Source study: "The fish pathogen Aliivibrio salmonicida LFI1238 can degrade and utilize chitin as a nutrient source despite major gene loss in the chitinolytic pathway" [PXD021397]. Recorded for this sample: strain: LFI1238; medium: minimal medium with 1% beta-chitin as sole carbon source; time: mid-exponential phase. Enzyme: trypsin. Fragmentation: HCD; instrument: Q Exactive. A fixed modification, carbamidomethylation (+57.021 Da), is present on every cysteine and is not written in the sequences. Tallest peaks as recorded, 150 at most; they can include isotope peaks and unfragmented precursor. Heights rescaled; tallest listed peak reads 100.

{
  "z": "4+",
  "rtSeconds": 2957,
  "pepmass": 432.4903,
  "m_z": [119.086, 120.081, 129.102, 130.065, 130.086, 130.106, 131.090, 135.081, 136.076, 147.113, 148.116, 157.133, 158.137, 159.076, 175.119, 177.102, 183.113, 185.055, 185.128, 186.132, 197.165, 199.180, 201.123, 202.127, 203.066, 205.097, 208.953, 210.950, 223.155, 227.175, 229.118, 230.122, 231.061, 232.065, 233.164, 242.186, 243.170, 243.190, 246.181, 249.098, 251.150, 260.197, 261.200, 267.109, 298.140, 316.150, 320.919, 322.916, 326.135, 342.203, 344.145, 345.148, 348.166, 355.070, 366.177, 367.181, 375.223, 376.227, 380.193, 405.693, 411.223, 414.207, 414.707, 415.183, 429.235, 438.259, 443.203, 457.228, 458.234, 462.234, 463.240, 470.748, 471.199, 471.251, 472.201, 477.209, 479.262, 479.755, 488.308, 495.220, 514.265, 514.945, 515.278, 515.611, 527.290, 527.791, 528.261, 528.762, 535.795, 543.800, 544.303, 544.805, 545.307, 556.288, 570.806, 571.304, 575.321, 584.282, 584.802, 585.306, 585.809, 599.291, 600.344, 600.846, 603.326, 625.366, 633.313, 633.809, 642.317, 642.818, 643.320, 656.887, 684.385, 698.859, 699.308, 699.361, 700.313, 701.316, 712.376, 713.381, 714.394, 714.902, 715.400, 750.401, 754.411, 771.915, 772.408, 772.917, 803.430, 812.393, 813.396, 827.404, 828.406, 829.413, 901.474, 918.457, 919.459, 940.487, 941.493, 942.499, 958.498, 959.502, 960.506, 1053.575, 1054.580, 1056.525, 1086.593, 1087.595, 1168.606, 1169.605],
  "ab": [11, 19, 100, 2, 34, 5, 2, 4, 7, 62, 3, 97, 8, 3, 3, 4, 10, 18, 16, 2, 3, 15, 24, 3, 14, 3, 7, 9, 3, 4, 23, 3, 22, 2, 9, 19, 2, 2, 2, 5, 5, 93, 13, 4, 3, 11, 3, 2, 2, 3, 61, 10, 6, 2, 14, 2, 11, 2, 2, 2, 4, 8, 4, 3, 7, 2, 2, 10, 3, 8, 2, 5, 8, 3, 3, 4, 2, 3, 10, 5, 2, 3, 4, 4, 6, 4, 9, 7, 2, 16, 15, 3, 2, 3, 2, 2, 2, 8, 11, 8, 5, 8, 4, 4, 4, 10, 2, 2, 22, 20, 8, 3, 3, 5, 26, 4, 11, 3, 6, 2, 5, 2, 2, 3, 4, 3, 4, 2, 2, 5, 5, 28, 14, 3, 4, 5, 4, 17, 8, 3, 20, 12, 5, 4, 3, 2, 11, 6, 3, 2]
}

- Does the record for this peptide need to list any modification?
  None to report.

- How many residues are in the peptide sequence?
  15 residues in total.

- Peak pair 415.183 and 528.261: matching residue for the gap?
  It works out to 113.078, which fits leucine or isoleucine (L/I) (residue mass 113.084).

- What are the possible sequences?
  ALDDLIKGFEHIDIK 99%

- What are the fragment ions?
  147.113 [y1]; 260.197 [y2]; 375.223 [y3]; 488.308 [y4]; 625.366 [y5]; 754.411 [y6]; 901.474 [y7]; 958.498 [y8]; 479.755 [y8++]; 1086.593 [y9]; 543.800 [y9++]; 600.344 [y10++]; 656.887 [y11++]; 438.259 [y11+++]; 714.394 [y12++]; 771.915 [y13++]; 514.945 [y13+++]; 185.128 [b2]; 415.183 [b4]; 528.261 [b5]; 129.102 [y1-H2O]; 130.086 [y1-NH3]; 242.186 [y2-H2O]; 243.170 [y2-NH3]; 940.487 [y8-H2O]; 470.748 [y8-H2O++]; 157.133 [a2]; 177.102 [GF-CO internal]; 199.180 [LI-CO internal]; 201.123 [LD-CO internal]; 203.066 [DD-CO internal]; 205.097 [GF internal]; 223.155 [HI-CO internal]; 227.175 [LI internal]; 229.118 [LD internal]; 231.061 [DD internal]; 249.098 [EH-H2O internal]; 251.150 [HI internal]; 267.109 [EH internal]; 342.203 [DLI internal]; 344.145 [LDD internal]; 366.177 [HID internal]; 380.193 [EHI internal]; 457.228 [LDDL internal]; 462.234 [KGFE internal]; 471.199 [GFEH internal]; 479.262 [HIDI internal]; 495.220 [EHID internal]; 120.081 [imm. F]; 130.106 [y1-H2O 13C]; 131.090 [y1-NH3 13C]; 148.116 [y1 13C]; 158.137 [a2 13C]; 186.132 [b2 13C]; 202.127 [LD-CO internal 13C]; 230.122 [LD internal 13C]; 232.065 [DD internal 13C]; 243.190 [y2-H2O 13C]; 261.200 [y2 13C]; 345.148 [LDD internal 13C]; 367.181 [HID internal 13C]; 376.227 [y3 13C]; 458.234 [LDDL internal 13C]; 463.240 [KGFE internal 13C]; 471.251 [y8-H2O++ 13C]; 472.201 [GFEH internal 13C]; 515.278 [y13+++ 13C]; 515.611 [y13+++ 13C2]; 544.303 [y9++ 13C]; 544.805 [y9++ 13C2]; 545.307 [y9++ 13C3]; 600.846 [y10++ 13C]; 714.902 [y12++ 13C]; 715.400 [y12++ 13C2]; 941.493 [y8-H2O 13C]; 942.499 [y8-H2O 13C2]; 959.502 [y8 13C]; 960.506 [y8 13C2]; 1087.595 [y9 13C]

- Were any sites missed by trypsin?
  Number missed: 1, directly after K7.